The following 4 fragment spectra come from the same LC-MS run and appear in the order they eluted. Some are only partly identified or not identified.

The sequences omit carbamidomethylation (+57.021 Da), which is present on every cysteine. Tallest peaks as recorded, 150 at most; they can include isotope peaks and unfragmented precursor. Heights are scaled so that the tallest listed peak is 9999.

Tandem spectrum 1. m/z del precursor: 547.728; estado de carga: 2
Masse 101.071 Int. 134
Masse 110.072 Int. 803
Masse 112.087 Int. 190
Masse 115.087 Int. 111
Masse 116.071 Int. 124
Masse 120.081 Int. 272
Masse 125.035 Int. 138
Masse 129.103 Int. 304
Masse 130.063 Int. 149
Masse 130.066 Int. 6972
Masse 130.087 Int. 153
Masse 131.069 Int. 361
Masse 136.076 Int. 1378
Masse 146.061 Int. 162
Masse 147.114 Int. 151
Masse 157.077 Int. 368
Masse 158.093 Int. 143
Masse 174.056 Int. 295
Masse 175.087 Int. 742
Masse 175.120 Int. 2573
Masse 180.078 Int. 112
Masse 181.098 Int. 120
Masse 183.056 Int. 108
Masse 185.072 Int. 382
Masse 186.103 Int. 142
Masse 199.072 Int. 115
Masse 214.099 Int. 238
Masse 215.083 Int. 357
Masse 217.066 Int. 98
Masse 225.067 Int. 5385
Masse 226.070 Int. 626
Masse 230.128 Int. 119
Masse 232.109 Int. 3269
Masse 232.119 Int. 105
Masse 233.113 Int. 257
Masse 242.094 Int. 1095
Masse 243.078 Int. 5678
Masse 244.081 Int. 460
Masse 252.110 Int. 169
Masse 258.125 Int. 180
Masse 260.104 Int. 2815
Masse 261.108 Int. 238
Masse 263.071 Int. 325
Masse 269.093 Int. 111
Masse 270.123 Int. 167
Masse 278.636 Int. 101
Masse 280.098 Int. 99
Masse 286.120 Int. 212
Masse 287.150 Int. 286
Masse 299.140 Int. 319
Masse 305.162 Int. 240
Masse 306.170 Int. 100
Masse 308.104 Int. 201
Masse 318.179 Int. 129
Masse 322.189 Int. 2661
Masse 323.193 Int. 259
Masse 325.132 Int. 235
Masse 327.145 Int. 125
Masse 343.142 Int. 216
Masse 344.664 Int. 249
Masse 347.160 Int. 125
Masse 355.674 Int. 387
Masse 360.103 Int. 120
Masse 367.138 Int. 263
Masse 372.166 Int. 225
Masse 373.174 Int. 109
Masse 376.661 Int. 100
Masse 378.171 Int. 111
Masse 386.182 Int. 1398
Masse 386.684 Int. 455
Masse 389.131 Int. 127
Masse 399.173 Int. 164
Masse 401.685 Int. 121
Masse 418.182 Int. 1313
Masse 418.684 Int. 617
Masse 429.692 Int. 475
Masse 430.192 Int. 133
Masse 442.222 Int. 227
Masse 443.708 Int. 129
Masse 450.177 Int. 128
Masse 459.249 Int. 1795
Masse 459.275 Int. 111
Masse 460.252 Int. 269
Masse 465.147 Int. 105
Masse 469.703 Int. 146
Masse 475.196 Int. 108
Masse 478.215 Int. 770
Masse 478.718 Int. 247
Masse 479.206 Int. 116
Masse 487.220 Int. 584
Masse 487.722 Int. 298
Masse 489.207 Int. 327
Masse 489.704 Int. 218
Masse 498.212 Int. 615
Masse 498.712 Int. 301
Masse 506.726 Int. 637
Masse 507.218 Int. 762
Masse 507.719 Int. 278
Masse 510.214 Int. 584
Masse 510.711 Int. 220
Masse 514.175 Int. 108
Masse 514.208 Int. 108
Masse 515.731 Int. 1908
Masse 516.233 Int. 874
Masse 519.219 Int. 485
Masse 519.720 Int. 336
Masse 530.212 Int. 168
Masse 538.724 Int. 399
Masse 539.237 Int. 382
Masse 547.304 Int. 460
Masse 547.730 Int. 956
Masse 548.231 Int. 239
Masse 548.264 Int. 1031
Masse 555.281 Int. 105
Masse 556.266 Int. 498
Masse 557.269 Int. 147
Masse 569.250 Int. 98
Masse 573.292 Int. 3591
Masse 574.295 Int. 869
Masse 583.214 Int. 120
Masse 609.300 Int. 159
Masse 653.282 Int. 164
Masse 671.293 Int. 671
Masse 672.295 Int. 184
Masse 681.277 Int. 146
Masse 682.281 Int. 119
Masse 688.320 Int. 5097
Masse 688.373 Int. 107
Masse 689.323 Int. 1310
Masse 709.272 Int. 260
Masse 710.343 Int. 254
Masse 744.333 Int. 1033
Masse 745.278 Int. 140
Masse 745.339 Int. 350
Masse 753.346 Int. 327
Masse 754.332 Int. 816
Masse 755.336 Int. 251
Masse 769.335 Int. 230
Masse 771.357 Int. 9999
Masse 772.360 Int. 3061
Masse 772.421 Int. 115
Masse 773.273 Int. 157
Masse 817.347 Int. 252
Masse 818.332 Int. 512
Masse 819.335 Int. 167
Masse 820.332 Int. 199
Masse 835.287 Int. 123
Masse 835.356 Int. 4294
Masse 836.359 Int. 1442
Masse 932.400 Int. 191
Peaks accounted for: 175.120 -> y(1) +R, 322.189 -> y(2) +F, 459.249 -> y(3) +H, 573.292 -> y(4) +N, 287.150 -> y(4)++, 688.320 -> y(5) +D, 344.664 -> y(5)++, 835.356 -> y(6) +M[Oxidation], 418.182 -> y(6)++, 519.219 -> y(7)++ +W[Oxidation], 260.104 -> b(2) +GW[Oxidation], 773.273 -> b(6), 158.093 -> y(1)-NH3, 305.162 -> y(2)-NH3, 442.222 -> y(3)-NH3, 555.281 -> y(4)-H2O, 556.266 -> y(4)-NH3, 278.636 -> y(4)-NH3++, 671.293 -> y(5)-NH3, 771.357 -> y(6)-CH4SO, 817.347 -> y(6)-H2O, 818.332 -> y(6)-NH3, 386.182 -> y(6)-CH4SO++, 487.220 -> y(7)-CH4SO++, 510.214 -> y(7)-H2O++, 242.094 -> b(2)-H2O, 343.142 -> b(3)-CH4SO, 389.131 -> b(3)-H2O, 709.272 -> b(6)-CH4SO, 232.109 -> a(2), 745.278 -> a(6), 515.731 -> p-CH4SO++, 538.724 -> p-H2O++, 547.730 -> p++, 252.110 -> int. NH, 263.071 -> int. M[Oxidation]D, 367.138 -> int. DNH, 465.147 -> int. W[Oxidation]M[Oxidation]D, 514.175 -> int. M[Oxidation]DNH, 514.208 -> int. DNHF, 110.072 -> imm H, 112.087 -> imm R-NH3, 120.081 -> imm F, 233.113 -> a(2) isotope, 261.108 -> b(2) isotope, 323.193 -> y(2) isotope, 386.684 -> y(6)-CH4SO++ isotope, 418.684 -> y(6)++ isotope, 460.252 -> y(3) isotope, 487.722 -> y(7)-CH4SO++ isotope, 510.711 -> y(7)-H2O++ isotope, 516.233 -> p-CH4SO++ isotope, 519.720 -> y(7)++ isotope, 548.231 -> p++ isotope, 557.269 -> y(4)-NH3 isotope, 574.295 -> y(4) isotope, 672.295 -> y(5)-NH3 isotope, 689.323 -> y(5) isotope, 772.360 -> y(6)-CH4SO isotope, 819.335 -> y(6)-NH3 isotope, 836.359 -> y(6) isotope
First choice: GW[Oxidation]M[Oxidation]DNHFR
Confidence: strong, 90%
Theoretical neutral mass: 1093.4400 Da
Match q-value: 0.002

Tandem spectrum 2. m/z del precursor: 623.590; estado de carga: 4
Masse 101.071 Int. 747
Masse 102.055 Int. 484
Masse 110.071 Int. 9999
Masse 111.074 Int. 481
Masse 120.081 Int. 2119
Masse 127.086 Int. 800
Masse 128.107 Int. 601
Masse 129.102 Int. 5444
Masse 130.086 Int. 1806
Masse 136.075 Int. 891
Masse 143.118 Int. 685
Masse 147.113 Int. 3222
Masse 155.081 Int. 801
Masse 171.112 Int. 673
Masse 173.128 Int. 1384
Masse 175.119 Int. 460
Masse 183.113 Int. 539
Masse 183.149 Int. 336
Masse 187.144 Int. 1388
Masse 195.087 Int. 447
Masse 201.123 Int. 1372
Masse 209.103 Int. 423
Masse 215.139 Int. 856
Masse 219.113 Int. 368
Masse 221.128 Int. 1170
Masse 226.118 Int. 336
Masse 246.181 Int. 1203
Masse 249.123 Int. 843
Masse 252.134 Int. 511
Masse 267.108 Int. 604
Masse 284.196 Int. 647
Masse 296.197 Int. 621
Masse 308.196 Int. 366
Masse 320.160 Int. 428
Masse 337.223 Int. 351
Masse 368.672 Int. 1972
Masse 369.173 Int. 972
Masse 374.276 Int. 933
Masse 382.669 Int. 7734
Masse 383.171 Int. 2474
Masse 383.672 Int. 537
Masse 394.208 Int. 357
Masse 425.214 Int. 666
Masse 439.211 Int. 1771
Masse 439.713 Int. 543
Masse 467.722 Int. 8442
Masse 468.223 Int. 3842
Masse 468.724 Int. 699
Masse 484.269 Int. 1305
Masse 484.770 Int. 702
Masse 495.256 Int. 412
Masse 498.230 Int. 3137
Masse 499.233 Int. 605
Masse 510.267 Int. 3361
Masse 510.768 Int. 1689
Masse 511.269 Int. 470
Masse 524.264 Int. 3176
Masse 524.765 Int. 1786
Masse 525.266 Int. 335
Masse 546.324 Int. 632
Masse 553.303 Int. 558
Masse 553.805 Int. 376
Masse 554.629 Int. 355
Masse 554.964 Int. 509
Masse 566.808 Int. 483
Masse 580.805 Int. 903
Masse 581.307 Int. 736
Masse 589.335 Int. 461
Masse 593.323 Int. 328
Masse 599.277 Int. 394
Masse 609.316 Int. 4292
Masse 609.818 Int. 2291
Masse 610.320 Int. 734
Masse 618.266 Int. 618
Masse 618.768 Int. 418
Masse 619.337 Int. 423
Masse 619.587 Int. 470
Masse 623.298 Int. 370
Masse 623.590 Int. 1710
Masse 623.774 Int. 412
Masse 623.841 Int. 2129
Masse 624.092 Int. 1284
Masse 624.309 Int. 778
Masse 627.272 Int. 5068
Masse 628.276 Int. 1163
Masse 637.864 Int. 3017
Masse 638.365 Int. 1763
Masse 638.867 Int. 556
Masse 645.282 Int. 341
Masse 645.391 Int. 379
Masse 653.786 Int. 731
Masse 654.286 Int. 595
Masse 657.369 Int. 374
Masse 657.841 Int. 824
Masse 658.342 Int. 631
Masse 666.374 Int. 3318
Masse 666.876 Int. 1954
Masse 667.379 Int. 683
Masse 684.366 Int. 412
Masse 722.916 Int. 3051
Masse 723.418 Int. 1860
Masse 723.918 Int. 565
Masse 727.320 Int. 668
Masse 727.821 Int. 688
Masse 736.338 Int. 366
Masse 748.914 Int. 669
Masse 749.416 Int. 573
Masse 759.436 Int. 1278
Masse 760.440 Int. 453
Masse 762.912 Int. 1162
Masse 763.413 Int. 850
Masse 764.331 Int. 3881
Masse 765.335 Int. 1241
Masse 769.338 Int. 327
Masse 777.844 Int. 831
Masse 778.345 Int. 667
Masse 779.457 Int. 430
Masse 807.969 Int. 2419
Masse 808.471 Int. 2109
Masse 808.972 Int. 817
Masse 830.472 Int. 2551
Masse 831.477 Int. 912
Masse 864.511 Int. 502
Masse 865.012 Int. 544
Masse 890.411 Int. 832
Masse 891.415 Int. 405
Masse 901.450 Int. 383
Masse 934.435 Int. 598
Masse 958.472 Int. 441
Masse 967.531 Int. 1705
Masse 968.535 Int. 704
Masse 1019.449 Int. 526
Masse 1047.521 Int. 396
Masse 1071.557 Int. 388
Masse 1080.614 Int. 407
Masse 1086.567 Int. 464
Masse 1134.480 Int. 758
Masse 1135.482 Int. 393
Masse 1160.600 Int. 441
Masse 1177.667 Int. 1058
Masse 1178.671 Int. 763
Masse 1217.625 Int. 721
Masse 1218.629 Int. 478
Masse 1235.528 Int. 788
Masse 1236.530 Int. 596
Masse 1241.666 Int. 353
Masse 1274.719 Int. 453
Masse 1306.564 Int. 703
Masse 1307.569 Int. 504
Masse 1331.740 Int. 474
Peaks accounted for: 147.113 -> y(1) +K, 246.181 -> y(2) +V, 374.276 -> y(3) +K, 546.324 -> y(5) +GD, 645.391 -> y(6) +V, 759.436 -> y(7) +N, 830.472 -> y(8) +A, 967.531 -> y(9) +H, 484.269 -> y(9)++, 1080.614 -> y(10) +I, 1177.667 -> y(11) +P, 589.335 -> y(11)++, 1274.719 -> y(12) +P, 637.864 -> y(12)++, 1331.740 -> y(13) +G, 666.374 -> y(13)++, 722.916 -> y(14)++ +L, 779.457 -> y(15)++ +I, 807.969 -> y(16)++ +G, 864.511 -> y(17)++ +L, 498.230 -> b(4), 627.272 -> b(5) +E, 764.331 -> b(6) +H, 382.669 -> b(6)++, 439.211 -> b(7)++ +L, 934.435 -> b(8) +G, 467.722 -> b(8)++, 1047.521 -> b(9) +I, 524.264 -> b(9)++, 1160.600 -> b(10) +L, 580.805 -> b(10)++, 1217.625 -> b(11) +G, 609.316 -> b(11)++, 657.841 -> b(12)++ +P, 762.912 -> b(14)++ +PI, 554.629 -> b(15)+++ +H, 129.102 -> y(1)-H2O, 130.086 -> y(1)-NH3, 657.369 -> y(13)-H2O++, 599.277 -> a(5), 736.338 -> a(6), 619.337 -> p-NH3++++, 623.590 -> p++++, 127.086 -> int. GP-CO, 143.118 -> int. LG-CO, 155.081 -> int. GP, 171.112 -> int. LG, 209.103 -> int. HA, 252.134 -> int. GPP, 267.108 -> int. EH, 284.196 -> int. LGI, 308.196 -> int. PPI, 102.055 -> imm E, 110.071 -> imm H, 111.074 -> imm H isotope, 383.171 -> b(6)++ isotope, 383.672 -> b(6)++ 2nd isotope, 439.713 -> b(7)++ isotope, 468.223 -> b(8)++ isotope, 468.724 -> b(8)++ 2nd isotope, 484.770 -> y(9)++ isotope, 499.233 -> b(4) isotope, 524.765 -> b(9)++ isotope, 525.266 -> b(9)++ 2nd isotope, 554.964 -> b(15)+++ isotope, 581.307 -> b(10)++ isotope, 609.818 -> b(11)++ isotope, 610.320 -> b(11)++ 2nd isotope, 619.587 -> p-NH3++++ isotope, 623.841 -> p++++ isotope, 624.092 -> p++++ 2nd isotope, 628.276 -> b(5) isotope, 638.365 -> y(12)++ isotope, 638.867 -> y(12)++ 2nd isotope, 658.342 -> b(12)++ isotope, 666.876 -> y(13)++ isotope, 667.379 -> y(13)++ 2nd isotope, 723.418 -> y(14)++ isotope, 723.918 -> y(14)++ 2nd isotope, 760.440 -> y(7) isotope, 763.413 -> b(14)++ isotope, 765.335 -> b(6) isotope, 808.471 -> y(16)++ isotope, 808.972 -> y(16)++ 2nd isotope, 831.477 -> y(8) isotope, 865.012 -> y(17)++ isotope, 968.535 -> y(9) isotope, 1178.671 -> y(11) isotope, 1218.629 -> b(11) isotope
First choice: [Delta:H(2)C(2)]-RAEDEHLGILGPPIHANVGDKVK
Confidence: moderate, 65%

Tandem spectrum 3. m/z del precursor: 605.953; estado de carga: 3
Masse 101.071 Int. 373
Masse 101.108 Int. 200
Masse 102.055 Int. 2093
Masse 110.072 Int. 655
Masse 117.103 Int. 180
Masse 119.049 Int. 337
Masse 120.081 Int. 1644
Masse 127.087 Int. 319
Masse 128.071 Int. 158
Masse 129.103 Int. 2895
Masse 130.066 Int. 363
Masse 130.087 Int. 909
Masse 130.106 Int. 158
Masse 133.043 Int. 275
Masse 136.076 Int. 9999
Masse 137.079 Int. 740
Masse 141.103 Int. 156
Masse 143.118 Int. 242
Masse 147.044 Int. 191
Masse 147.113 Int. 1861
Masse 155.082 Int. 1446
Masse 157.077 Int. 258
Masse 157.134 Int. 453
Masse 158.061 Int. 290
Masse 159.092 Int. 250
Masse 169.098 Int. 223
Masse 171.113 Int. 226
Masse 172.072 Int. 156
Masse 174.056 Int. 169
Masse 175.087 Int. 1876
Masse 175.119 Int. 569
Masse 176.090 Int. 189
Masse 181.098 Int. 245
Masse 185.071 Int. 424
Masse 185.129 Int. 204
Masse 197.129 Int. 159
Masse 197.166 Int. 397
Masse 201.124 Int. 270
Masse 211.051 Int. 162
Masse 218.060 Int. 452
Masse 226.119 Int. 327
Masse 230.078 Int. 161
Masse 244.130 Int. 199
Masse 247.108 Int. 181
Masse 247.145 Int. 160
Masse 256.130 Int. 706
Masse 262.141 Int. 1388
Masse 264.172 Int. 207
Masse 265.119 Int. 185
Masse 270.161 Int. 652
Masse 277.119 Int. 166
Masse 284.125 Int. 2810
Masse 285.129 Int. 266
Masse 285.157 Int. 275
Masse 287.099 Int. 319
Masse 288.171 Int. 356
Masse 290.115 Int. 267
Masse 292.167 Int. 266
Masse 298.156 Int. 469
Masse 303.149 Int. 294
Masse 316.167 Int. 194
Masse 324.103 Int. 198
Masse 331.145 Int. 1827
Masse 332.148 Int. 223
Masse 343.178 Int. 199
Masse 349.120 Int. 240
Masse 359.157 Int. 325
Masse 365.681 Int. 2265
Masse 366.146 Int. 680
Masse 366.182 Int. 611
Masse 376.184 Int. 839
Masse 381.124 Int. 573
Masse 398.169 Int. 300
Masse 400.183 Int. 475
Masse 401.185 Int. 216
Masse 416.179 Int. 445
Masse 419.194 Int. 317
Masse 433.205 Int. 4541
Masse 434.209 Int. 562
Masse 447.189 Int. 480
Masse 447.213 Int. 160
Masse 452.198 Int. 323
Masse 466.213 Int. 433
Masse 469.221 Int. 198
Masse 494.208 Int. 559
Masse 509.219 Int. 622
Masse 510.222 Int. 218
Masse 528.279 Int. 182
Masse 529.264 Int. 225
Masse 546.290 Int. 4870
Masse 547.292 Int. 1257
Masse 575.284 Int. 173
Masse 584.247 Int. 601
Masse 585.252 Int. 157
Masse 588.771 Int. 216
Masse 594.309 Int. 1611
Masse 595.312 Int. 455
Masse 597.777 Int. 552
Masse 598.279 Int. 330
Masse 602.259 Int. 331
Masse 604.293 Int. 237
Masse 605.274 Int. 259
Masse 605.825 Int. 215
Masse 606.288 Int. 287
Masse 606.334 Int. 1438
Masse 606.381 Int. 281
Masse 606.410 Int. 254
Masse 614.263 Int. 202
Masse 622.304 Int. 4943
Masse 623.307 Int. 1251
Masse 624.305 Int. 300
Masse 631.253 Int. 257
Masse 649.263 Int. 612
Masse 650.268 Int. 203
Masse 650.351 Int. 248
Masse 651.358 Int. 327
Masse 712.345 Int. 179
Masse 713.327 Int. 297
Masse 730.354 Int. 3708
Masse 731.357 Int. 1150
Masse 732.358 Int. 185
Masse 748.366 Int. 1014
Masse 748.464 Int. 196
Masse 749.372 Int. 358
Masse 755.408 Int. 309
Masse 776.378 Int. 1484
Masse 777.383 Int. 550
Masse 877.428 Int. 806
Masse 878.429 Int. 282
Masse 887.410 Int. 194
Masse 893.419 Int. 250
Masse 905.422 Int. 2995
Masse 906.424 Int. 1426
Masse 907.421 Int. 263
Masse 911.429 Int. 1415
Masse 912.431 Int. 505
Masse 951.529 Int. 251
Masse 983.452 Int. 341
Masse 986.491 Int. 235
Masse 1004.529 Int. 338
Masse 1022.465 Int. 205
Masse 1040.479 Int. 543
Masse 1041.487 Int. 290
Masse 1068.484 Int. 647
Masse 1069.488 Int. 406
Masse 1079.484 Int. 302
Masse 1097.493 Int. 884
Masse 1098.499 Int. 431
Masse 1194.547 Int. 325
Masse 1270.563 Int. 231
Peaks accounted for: 147.113 -> y(1) +K, 262.141 -> y(2) +D, 376.184 -> y(3) +N, 433.205 -> y(4) +G, 546.290 -> y(5) +L, 748.366 -> y(6) +W[Oxidation], 911.429 -> y(7) +Y, 1040.479 -> y(8) +E, 1097.493 -> y(9) +G, 1194.547 -> y(10) +P, 597.777 -> y(10)++, 292.167 -> b(2) +KY, 452.198 -> b(3) +C, 509.219 -> b(4) +G, 622.304 -> b(5) +L, 776.378 -> b(7) +PG, 905.422 -> b(8) +E, 1068.484 -> b(9) +Y, 1270.563 -> b(10) +W[Oxidation], 129.103 -> y(1)-H2O, 130.087 -> y(1)-NH3, 244.130 -> y(2)-H2O, 359.157 -> y(3)-NH3, 416.179 -> y(4)-NH3, 528.279 -> y(5)-H2O, 529.264 -> y(5)-NH3, 730.354 -> y(6)-H2O, 365.681 -> y(6)-H2O++, 893.419 -> y(7)-H2O, 447.213 -> y(7)-H2O++, 1022.465 -> y(8)-H2O, 1079.484 -> y(9)-H2O, 588.771 -> y(10)-H2O++, 604.293 -> b(5)-H2O, 887.410 -> b(8)-H2O, 101.108 -> a(1), 264.172 -> a(2), 594.309 -> a(5), 877.428 -> a(8), 127.087 -> int. PG-CO, 143.118 -> int. GL-CO, 155.082 -> int. PG, 171.113 -> int. GL, 172.072 -> int. GN, 218.060 -> int. CG, 230.078 -> int. ND, 284.125 -> int. PGE, 285.157 -> int. LGN, 287.099 -> int. GND, 288.171 -> int. W[Oxidation]L-CO, 316.167 -> int. W[Oxidation]L, 324.103 -> int. YC, 331.145 -> int. CGL, 366.146 -> int. YW[Oxidation], 381.124 -> int. YCG, 400.183 -> int. LGND, 447.189 -> int. PGEY, 494.208 -> int. YCGL, 649.263 -> int. PGEYW[Oxidation], 102.055 -> imm E, 133.043 -> imm C(cam), 136.076 -> imm Y, 159.092 -> imm W, 130.106 -> y(1)-H2O isotope, 137.079 -> imm Y isotope, 285.129 -> int. PGE isotope, 332.148 -> int. CGL isotope, 366.182 -> y(6)-H2O++ isotope, 401.185 -> int. LGND isotope, 434.209 -> y(4) isotope, 510.222 -> b(4) isotope, 547.292 -> y(5) isotope, 595.312 -> a(5) isotope, 598.279 -> y(10)++ isotope, 623.307 -> b(5) isotope, 624.305 -> b(5) 2nd isotope, 650.268 -> int. PGEYW[Oxidation] isotope, 731.357 -> y(6)-H2O isotope, 732.358 -> y(6)-H2O 2nd isotope, 749.372 -> y(6) isotope, 777.383 -> b(7) isotope, 878.429 -> a(8) isotope, 906.424 -> b(8) isotope, 907.421 -> b(8) 2nd isotope, 912.431 -> y(7) isotope, 1041.487 -> y(8) isotope, 1069.488 -> b(9) isotope, 1098.499 -> y(9) isotope
First choice: KYCGLPGEYW[Oxidation]LGNDK
Confidence: strong, 90%
Theoretical neutral mass: 1814.8298 Da
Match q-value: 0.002

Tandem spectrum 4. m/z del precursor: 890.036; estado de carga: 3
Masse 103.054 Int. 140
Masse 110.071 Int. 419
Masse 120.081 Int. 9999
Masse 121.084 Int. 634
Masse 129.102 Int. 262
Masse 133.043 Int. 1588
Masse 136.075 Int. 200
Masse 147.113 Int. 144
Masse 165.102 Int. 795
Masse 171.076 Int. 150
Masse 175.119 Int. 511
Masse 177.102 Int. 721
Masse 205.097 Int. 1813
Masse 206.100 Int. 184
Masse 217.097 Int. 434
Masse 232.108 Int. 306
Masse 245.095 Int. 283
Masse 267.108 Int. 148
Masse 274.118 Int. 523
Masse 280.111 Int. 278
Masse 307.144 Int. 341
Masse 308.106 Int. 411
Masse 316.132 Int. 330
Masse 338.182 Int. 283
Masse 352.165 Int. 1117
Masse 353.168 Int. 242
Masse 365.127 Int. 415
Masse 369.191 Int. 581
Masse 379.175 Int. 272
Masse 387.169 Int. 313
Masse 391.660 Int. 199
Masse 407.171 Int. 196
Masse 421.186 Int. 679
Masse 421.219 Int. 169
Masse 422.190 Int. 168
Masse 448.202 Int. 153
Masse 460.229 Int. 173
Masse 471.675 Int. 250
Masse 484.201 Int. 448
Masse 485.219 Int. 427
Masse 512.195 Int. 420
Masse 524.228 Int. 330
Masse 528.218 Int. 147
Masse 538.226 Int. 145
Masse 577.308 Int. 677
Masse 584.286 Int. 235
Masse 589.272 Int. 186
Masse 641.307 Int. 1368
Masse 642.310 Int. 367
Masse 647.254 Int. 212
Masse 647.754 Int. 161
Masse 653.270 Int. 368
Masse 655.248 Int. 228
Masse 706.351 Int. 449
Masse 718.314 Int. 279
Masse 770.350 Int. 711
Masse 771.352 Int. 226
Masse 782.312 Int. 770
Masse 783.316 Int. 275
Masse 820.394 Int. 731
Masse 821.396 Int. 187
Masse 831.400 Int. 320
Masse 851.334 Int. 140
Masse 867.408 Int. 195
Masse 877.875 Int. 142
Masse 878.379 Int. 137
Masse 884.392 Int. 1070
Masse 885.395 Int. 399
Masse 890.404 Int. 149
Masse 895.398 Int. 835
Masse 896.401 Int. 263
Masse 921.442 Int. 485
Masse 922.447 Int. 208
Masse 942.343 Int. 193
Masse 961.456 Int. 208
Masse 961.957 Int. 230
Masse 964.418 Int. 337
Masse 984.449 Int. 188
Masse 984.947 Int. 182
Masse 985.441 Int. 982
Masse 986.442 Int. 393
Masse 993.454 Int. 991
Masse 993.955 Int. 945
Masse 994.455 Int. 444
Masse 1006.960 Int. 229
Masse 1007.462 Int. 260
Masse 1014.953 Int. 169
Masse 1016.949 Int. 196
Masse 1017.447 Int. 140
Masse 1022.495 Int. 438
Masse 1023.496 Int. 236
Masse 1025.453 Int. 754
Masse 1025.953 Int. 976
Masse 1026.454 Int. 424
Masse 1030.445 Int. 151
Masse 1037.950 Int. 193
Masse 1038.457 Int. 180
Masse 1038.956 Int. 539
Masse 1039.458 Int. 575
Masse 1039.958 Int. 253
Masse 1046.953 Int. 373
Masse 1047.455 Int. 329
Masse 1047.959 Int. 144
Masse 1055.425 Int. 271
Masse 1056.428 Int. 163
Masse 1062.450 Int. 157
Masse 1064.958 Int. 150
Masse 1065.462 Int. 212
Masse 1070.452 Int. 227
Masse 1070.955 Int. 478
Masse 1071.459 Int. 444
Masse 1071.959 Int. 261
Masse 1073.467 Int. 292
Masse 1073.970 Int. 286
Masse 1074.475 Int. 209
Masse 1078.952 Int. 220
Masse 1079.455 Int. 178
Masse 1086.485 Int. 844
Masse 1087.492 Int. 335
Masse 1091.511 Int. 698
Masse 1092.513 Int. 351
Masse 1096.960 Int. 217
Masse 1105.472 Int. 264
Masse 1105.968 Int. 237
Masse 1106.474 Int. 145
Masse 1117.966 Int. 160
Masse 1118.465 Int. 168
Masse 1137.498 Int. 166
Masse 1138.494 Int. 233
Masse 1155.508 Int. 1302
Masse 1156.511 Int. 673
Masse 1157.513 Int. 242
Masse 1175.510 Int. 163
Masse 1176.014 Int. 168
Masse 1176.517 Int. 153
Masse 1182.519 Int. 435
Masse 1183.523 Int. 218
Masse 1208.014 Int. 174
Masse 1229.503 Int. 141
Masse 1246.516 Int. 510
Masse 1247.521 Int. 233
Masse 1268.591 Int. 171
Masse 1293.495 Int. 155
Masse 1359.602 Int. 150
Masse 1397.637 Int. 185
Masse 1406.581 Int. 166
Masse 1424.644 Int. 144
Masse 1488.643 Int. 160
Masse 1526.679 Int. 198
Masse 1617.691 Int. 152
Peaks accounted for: 175.119 -> y(1) +R, 338.182 -> y(2) +Y, 485.219 -> y(3) +M[Oxidation], 584.286 -> y(4) +V, 641.307 -> y(5) +G, 770.350 -> y(6) +E, 884.392 -> y(7) +N, 985.441 -> y(8) +T, 1086.485 -> y(9) +T, 1246.516 -> y(10) +C, 1359.602 -> y(11) +I, 1488.643 -> y(12) +E, 1617.691 -> y(13) +E, 877.875 -> y(14)++ +H, 1078.952 -> y(18)++, 205.097 -> b(2) +FG, 352.165 -> b(3) +F, 512.195 -> b(4) +C, 655.248 -> b(11)++, 421.219 -> y(3)-CH4SO, 577.308 -> y(5)-CH4SO, 706.351 -> y(6)-CH4SO, 820.394 -> y(7)-CH4SO, 921.442 -> y(8)-CH4SO, 1022.495 -> y(9)-CH4SO, 1182.519 -> y(10)-CH4SO, 1424.644 -> y(12)-CH4SO, 1046.953 -> y(18)-CH4SO++, 177.102 -> a(2), 484.201 -> a(4), 267.108 -> int. HE, 280.111 -> int. FC-CO, 308.106 -> int. FC, 365.127 -> int. GFC, 110.071 -> imm H, 120.081 -> imm F, 133.043 -> imm C(cam), 136.075 -> imm Y, 121.084 -> imm F isotope, 206.100 -> b(2) isotope, 353.168 -> b(3) isotope, 642.310 -> y(5) isotope, 771.352 -> y(6) isotope, 821.396 -> y(7)-CH4SO isotope, 878.379 -> y(14)++ isotope, 885.395 -> y(7) isotope, 922.447 -> y(8)-CH4SO isotope, 986.442 -> y(8) isotope, 1023.496 -> y(9)-CH4SO isotope, 1047.455 -> y(18)-CH4SO++ isotope, 1047.959 -> y(18)-CH4SO++ 2nd isotope, 1079.455 -> y(18)++ isotope, 1087.492 -> y(9) isotope, 1183.523 -> y(10)-CH4SO isotope, 1247.521 -> y(10) isotope
First choice: FGFCPM[Dioxidation]AAHEEICTTNEGVM[Oxidation]YR
Confidence: strong, 85%
Theoretical neutral mass: 2667.0862 Da
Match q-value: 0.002

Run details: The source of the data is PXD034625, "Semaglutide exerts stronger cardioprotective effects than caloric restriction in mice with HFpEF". The analysed material came from Mus musculus. The proteins were cleaved with trypsin. The fragments were produced by HCD.